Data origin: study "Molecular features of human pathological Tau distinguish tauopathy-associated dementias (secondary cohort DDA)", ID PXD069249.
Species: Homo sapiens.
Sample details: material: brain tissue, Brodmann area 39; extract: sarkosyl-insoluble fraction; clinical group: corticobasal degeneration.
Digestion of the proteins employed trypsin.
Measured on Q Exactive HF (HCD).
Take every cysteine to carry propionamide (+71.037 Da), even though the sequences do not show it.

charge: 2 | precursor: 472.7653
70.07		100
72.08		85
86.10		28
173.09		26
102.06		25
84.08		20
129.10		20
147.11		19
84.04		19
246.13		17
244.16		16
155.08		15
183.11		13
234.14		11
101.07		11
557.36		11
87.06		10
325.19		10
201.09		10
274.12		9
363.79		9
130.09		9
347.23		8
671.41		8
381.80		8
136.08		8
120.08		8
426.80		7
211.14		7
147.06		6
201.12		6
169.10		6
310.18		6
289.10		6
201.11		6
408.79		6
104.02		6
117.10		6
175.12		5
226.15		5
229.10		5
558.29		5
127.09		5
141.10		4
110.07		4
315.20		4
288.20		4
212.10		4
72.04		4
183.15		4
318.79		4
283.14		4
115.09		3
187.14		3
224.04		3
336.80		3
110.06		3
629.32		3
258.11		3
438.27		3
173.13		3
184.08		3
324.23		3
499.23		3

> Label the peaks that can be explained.
- 147.11: y1 +K
- 234.14: y2 +S
- 347.23: y3 +I
- 557.36: y5 +PI
- 671.41: y6 +N
- 274.12: b2 +VC
- 129.10: y1-H2O
- 130.09: y1-NH3
- 246.13: a2
- 173.13: int IS-CO
- 183.11: int IS-H2O
- 183.15: int PI-CO
- 201.12: int IS
- 211.14: int PI
- 212.10: int NP
- 289.10: int CN
- 324.23: int PII
- 325.19: int NPI
- 499.23: int CNPI
- 70.07: immonium P
- 72.08: immonium V
- 84.08: immonium K-NH3
- 86.10: immonium L/I
- 87.06: immonium N

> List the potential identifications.
VCNPIISK (99%)